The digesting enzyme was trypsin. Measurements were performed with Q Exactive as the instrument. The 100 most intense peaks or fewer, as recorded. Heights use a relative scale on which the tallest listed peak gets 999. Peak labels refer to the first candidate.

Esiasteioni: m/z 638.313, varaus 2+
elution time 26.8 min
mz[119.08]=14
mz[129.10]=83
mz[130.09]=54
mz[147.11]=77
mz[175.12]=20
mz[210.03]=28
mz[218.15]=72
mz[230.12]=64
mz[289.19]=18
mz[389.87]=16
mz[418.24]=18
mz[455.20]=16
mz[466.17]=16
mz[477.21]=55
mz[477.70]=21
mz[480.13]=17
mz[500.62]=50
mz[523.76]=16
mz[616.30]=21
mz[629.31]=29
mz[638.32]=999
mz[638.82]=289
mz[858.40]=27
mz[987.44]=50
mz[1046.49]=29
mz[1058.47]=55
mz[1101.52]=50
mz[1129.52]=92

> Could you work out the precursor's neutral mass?
The calculation (m/z − 1.00728) × 2 returns 1274.611 Da.

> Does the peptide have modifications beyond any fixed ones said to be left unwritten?
No, nothing to report.

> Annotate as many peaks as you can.
ion	m/z
y1-H2O	129.10
y1-NH3	130.09
y1	147.11
y2	218.15
b2	230.12
y3	289.19
y4	418.24
y9++	523.76
precursor-H2O++	629.31
precursor++	638.32
precursor++ isotope	638.82
b7	858.40
b8	987.44
b9	1058.47
b10	1129.52

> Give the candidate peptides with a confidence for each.
TQIDREDEAAK (high, 98%)

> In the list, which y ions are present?
y1, y2, y3, y4 and y9.